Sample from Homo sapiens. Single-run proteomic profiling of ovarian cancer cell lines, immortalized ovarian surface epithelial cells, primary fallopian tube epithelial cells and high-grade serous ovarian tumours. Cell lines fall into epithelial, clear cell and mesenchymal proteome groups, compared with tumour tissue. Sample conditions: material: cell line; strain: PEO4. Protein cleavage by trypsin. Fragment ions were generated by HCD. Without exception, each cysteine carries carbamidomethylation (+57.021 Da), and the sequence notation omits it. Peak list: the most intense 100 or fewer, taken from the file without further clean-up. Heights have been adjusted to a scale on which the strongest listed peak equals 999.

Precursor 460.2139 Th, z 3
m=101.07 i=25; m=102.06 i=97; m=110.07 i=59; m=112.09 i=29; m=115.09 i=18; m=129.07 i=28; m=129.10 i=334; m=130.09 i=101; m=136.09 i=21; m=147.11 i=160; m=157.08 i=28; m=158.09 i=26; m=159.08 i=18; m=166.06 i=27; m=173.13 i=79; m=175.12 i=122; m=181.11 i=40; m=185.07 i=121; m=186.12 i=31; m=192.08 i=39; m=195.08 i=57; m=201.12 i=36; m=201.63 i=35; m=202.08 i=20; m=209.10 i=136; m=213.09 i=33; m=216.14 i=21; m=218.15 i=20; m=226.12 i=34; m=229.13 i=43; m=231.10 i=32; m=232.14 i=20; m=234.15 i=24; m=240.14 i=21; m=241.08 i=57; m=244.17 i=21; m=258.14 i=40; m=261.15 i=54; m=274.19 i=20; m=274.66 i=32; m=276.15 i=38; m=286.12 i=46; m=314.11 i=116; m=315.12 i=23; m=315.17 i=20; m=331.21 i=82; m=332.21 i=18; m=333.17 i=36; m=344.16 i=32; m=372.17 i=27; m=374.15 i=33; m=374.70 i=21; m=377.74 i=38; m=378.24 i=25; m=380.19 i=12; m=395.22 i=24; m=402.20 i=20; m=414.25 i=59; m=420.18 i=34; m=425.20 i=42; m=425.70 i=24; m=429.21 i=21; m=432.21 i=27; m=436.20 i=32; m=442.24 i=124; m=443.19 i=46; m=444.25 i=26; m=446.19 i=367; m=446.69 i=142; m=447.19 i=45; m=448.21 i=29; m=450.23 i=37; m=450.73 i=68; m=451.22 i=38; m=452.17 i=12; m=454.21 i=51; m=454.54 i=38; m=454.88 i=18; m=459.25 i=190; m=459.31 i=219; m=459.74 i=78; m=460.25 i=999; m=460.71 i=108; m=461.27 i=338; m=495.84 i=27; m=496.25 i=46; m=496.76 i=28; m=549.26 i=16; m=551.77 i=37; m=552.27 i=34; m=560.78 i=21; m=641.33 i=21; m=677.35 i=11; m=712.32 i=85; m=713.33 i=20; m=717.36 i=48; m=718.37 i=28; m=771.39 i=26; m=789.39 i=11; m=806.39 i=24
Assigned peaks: 147.11 -> y1+, 276.15 -> y2+, 333.17 -> y3+, 274.66 -> y5++, 677.35 -> y6+, 806.39 -> y7+, 496.25 -> y9++, 560.78 -> y10++, 129.10 -> y1-H2O+, 130.09 -> y1-NH3+, 258.14 -> y2-H2O+, 315.17 -> y3-H2O+, 444.25 -> y4-NH3+, 551.77 -> y10-H2O++, 241.08 -> b2-H2O+, 102.06 -> a1+, 231.10 -> a2+, 454.21 -> precursor-H2O+++, 402.20 -> ESKG internal, 454.54 -> precursor-H2O+++ M+1, 454.88 -> precursor-H2O+++ M+2, 496.76 -> y9++ M+1, 552.27 -> y10-H2O++ M+1
Sequence: EEEGKEESKGEK
ID confidence: confident, 99%
Chemical formula: C55H91N15O26
Precursor mass error: -4.4 ppm
Cleavages seen: 8 of 11
Source protein: FHF complex subunit HOOK-interacting protein 1A (FHIP1A, Q05DH4)
Order not shown by the fragments: G4-K5, S8-K9